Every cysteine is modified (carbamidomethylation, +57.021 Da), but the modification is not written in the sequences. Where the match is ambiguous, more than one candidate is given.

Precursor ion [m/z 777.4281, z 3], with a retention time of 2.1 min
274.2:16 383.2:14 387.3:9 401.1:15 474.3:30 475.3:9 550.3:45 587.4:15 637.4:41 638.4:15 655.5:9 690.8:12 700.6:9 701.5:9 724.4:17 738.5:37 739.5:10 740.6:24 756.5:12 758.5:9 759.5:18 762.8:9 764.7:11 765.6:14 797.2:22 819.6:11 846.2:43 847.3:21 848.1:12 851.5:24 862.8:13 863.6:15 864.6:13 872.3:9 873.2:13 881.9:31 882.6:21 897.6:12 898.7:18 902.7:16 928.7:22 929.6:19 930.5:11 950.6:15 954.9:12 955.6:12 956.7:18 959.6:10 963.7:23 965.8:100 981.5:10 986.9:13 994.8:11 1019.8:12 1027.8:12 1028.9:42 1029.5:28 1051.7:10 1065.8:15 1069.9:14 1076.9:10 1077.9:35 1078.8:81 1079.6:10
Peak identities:
y2 +VR	274.2
y3 +L	387.3
y4 +Y	550.3
y5 +S	637.4
y6 +T	738.5
y7 +L	851.5
y8 +V	950.6
y19^2	965.8
y21^2 +SI	1065.8
b4	401.1
b10	981.5
b15^2	690.8
b16^2 +V	740.6
b21^2	1028.9
b22^2 +V	1078.8
b4-H2O	383.2
y5+i	638.4
y6+i	739.5
Candidate: AESIPEAVIAGASALVLTSYLVR (99%)
Formula: C105H176N26O33
Precursor mass error: -11.5 ppm
Matched intensity: 42%
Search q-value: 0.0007
Observed mass: 2329.262 Da
Residues whose order the peaks leave open: A1-E2, S3-I4, P5-A10, G11-L15

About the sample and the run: The study profiles the proteome of Salmonella enterica serovar Typhimurium cells infected with the giant phage SPN3US. It compares them with an uninfected culture at 20 minutes post infection. Each sample's gel lane was cut into six slices that were analysed separately. Digestion enzyme: trypsin. Mass spectrometer: LTQ Orbitrap Velos. MS2 resolution: low (0.5 m/z tolerance).